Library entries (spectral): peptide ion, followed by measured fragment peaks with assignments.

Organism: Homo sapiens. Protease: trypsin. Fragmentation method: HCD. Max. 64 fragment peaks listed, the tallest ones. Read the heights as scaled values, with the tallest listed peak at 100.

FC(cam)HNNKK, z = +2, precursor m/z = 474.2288
104.053 6
104.752 6
110.072 67 imm. H
120.081 100 imm. F
129.102 78 y1-H2O
130.086 60 y1-NH3
147.113 72 y1
165.102 52
175.119 8
191.119 9
205.191 5
213.823 7
252.110 8 internal HN
253.168 10
257.285 6
291.079 10
298.095 7 internal C(cam)H
308.106 8 b2
320.680 37 y5(2+)
354.157 7
384.235 25
389.249 8 y3
392.184 7 y6-NH3(2+)
400.698 42 y6(2+)
401.195 29
431.160 8
440.845 24
440.970 9
444.905 7
445.159 8 b3
465.720 19 parent-NH3(2+)
467.307 11
484.337 11
494.244 13 internal HNNK
503.295 22 y4
559.211 8 b4
569.381 13
640.355 58 y5
800.364 8
802.335 8
Assignment confidence: 98%

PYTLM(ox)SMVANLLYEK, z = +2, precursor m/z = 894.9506
120.081 4
129.103 19 y1-H2O
130.087 14 y1-NH3
136.076 37 imm. Y
147.113 26 y1
180.102 5
186.087 5 internal AN
187.144 12 internal TL-CO
215.139 6 internal TL
233.128 100 a2
235.075 4 internal M(ox)S
240.134 7
247.108 4 internal YT-H2O
249.160 4
258.145 23 y2-H2O
261.123 67 b2
265.118 17 internal YT
276.155 20 y2
285.156 4 internal VAN
293.113 7 internal YE
299.171 8 internal ANL
318.145 10
341.218 4 internal NLL
344.161 35 b3-H2O
360.192 5
362.171 73 b3
366.115 5 internal M(ox)SM
412.255 5 internal ANLL
429.250 8
431.229 4
439.219 48 y3
447.260 7 a4
457.245 10 b4-H2O
475.255 10 b4
530.298 4
552.303 24 y4
558.292 15 b5-CH4SO
562.236 4
616.313 5
619.301 10
622.291 8 b5
665.387 11 y5
691.312 6 b6-H2O
709.323 4 b6
763.348 4
779.430 17 y6
812.434 4
822.353 6 b7-H2O
840.364 8 b7
850.468 32 y7
876.435 4
939.432 10 b8
949.536 23 y8
1010.469 6 b9
1080.577 15 y9
1124.512 14 b10
1167.609 35 y10
1237.597 7 b11
1250.647 24 y11-CH4SO
1314.645 16 y11
1363.731 11 y12-CH4SO
1427.729 6 y12
1464.778 11 y13-CH4SO
1528.776 8 y13
Assignment confidence: 99%